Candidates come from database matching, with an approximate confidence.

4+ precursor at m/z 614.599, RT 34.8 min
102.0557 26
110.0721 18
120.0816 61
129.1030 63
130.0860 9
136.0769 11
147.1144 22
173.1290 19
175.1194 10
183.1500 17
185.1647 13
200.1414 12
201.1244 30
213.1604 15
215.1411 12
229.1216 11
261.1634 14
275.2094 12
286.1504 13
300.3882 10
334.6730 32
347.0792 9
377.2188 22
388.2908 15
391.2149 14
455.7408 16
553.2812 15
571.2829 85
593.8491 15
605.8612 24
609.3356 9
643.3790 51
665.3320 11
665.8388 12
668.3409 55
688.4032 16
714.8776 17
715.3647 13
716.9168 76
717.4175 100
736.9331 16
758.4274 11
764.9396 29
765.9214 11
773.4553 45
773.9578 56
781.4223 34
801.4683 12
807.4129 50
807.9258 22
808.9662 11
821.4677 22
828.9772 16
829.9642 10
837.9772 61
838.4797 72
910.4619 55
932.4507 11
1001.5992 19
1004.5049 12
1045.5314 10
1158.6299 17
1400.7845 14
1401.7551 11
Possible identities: {"IREGDPLEIFVDREGEVILKK": 0.99}
PTMs: none
Calculated mass: 2454.3482 Da
Intensity explained: 66%
Source protein: Stage V sporulation protein T (DEACI_0532, A0A8S0W1U2)
Residues: 28-48
Taxon: Acididesulfobacillus acetoxydans
Order not fixed by the main ion series: I1-D5, D12-I18
Fragment assignments: 147.1144 [y(1)]; 275.2094 [y(2)]; 388.2908 [y(3)]; 593.8491 [y(10)^2]; 643.3790 [y(11)^2]; 716.9168 [y(12)^2]; 773.4553 [y(13)^2]; 837.9772 [y(14)^2]; 571.2829 [b(5)]; 286.1504 [b(5)^2]; 668.3409 [b(6)]; 334.6730 [b(6)^2]; 781.4223 [b(7)]; 391.2149 [b(7)^2]; 910.4619 [b(8)]; 455.7408 [b(8)^2]; 129.1030 [y(1)-H2O]; 130.0860 [y(1)-NH3]; 764.9396 [y(13)-NH3^2]; 828.9772 [y(14)-H2O^2]; 553.2812 [b(5)-H2O]; 185.1647 [int. VI-CO]; 213.1604 [int. VI]; 102.0557 [E immonium]; 120.0816 [F immonium]; 717.4175 [y(12)^2 M+1]; 773.9578 [y(13)^2 M+1]; 838.4797 [y(14)^2 M+1]

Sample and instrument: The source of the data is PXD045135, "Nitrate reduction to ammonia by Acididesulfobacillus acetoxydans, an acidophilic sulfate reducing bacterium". Organism(s): Acididesulfobacillus acetoxydans. Proteolysis: trypsin. The instrument in this experiment was Orbitrap Exploris 480; ions were fragmented by HCD.